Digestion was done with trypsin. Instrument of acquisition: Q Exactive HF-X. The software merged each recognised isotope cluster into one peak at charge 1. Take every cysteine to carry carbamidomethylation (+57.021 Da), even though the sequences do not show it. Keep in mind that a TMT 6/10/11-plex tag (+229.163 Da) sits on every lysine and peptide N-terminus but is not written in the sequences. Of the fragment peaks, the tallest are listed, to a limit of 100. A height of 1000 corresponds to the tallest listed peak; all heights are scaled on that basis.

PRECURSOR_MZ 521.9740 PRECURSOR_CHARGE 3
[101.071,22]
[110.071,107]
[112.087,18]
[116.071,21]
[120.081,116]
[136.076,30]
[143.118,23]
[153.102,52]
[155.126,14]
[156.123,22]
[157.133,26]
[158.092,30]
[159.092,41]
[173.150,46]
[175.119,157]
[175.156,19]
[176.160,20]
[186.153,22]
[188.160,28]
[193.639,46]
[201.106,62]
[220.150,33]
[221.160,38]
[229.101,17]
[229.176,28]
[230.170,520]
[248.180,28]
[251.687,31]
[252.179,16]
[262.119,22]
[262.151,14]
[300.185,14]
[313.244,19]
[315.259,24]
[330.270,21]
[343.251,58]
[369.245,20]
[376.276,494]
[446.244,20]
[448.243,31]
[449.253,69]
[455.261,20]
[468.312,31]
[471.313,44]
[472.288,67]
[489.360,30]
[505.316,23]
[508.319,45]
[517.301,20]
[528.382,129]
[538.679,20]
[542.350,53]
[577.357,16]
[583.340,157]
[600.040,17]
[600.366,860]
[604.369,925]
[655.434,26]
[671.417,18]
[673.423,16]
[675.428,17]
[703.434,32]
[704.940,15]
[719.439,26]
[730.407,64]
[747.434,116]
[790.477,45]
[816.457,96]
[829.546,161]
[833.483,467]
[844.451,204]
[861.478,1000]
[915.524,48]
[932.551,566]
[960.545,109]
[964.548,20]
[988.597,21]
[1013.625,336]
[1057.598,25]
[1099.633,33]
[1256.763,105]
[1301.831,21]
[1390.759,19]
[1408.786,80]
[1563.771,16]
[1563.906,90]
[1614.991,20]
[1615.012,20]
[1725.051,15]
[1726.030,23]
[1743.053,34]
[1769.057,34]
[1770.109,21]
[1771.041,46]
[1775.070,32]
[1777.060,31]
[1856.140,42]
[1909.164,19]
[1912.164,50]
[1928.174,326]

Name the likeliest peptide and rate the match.
RVDFNVPMK [0.99]

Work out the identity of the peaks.
376.276 -> y1 | 604.369 -> y3 | 703.434 -> y4 | 964.548 -> y6 | 193.639 -> b1++ | 600.366 -> b3 | 747.434 -> b4 | 861.478 -> b5 | 960.545 -> b6 | 1057.598 -> b7 | 468.312 -> b2-NH3 | 583.340 -> b3-NH3 | 730.407 -> b4-NH3 | 844.451 -> b5-NH3 | 719.439 -> a4 | 833.483 -> a5 | 932.551 -> a6 | 1563.906 -> precursor | 201.106 -> int PM-CO | 229.101 -> int PM | 262.119 -> int FN | 112.087 -> imm. R-NH3 | 120.081 -> imm. F | 230.170 -> cleaved tag

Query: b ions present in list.
b1, b3, b4, b5, b6 and b7.